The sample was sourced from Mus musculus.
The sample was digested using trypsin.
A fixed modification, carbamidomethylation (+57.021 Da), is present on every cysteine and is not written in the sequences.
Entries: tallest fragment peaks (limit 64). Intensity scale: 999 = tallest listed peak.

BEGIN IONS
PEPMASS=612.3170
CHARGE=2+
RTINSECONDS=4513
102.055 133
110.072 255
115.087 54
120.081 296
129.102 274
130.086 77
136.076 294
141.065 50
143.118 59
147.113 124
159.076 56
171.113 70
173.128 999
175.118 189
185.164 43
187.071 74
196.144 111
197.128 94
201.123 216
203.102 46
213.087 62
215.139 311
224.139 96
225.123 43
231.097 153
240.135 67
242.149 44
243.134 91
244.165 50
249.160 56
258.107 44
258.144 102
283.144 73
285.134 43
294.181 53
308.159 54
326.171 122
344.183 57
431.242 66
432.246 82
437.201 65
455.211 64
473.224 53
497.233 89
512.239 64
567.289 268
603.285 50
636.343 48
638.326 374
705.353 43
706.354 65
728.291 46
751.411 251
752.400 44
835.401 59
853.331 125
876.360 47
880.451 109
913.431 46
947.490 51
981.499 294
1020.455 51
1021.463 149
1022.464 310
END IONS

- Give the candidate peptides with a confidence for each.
  * EITELAGYTAR, 99%

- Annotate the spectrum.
  638.326 = y6; 215.139 = a2; 136.076 = imm. Y; 981.499 = y9; 567.289 = y5; 751.411 = y7; 175.118 = y1; 102.055 = a1; 326.171 = b3-H2O; 880.451 = y8; 243.134 = b2; 455.211 = b4-H2O; 344.183 = b3; 473.224 = b4; 242.149 = internal LAG; 225.123 = b2-H2O